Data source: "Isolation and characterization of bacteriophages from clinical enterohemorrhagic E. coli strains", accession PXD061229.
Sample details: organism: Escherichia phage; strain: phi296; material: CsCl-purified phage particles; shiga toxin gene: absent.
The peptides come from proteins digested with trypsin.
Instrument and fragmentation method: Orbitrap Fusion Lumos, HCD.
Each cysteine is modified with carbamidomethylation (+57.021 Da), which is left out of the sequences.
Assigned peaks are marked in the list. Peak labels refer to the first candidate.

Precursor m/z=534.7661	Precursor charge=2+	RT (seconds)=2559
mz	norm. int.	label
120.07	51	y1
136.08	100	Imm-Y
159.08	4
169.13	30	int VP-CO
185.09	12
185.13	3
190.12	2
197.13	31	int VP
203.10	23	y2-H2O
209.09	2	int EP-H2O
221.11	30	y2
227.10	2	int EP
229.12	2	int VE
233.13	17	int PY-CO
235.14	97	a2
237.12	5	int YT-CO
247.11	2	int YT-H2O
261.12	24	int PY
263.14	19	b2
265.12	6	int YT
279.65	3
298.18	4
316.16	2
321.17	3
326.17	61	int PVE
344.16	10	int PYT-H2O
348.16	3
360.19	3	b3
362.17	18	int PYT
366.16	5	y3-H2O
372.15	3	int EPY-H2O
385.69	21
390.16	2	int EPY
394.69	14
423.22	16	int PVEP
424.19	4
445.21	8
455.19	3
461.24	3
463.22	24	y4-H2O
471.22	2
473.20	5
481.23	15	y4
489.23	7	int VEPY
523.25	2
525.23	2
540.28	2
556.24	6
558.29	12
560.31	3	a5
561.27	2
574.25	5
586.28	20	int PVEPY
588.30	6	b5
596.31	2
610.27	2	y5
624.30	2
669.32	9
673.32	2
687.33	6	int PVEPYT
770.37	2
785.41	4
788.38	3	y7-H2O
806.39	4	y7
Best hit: YVPVEPYTT
Confidence: 99%
Alternative assignments: none found
Elemental formula: C51H73N9O16; Calculated mass: 1067.5175 Da; Bond coverage: 6 of 8; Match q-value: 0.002; Measured neutral mass: 1067.518 Da